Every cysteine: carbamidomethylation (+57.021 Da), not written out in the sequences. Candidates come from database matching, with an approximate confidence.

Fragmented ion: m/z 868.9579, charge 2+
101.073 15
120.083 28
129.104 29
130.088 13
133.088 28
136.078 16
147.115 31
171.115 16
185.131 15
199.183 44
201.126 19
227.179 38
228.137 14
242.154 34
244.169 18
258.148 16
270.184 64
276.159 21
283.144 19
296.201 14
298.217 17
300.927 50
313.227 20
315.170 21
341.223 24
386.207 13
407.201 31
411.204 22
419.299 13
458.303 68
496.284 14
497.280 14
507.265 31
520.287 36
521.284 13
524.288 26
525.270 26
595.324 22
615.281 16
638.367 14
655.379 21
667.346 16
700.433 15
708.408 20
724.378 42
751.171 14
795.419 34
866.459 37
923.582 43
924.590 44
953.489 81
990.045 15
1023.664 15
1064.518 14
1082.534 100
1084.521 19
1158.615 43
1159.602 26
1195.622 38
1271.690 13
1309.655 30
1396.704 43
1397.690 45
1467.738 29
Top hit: VGIASNLESAAGFLMEK, confident, 99%
Modified residues: none
Precursor error: +11.4 ppm
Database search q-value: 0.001
Observed mass: 1735.901 Da
Termini: one end was not made by the enzyme
Order taken from the database: V1-I3, G12-F13
Fragment ions: 147.115 (y1), 276.159 (y2), 407.201 (y3), 520.287 (y4), 724.378 (y6), 795.419 (y7), 866.459 (y8), 953.489 (y9), 1082.534 (y10), 1195.622 (y11), 1309.655 (y12), 1396.704 (y13), 1467.738 (y14), 270.184 (b3), 341.223 (b4), 655.379 (b7), 130.088 (y1-NH3), 258.148 (y2-H2O), 1064.518 (y10-H2O), 524.288 (b6-H2O), 525.270 (b6-NH3), 638.367 (b7-NH3), 129.104 (a2), 313.227 (a4), 171.115 (int GI), 185.131 (int IA), 228.137 (int NL), 242.154 (int GIA), 315.170 (int SNL), 386.207 (int IASN), 120.083 (immonium F)

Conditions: Sample details: material: bacterial cells; medium: meat simulation medium; time: exponential growth phase. Digestion was done with trypsin. These are HCD spectra acquired on Q Exactive HF-X.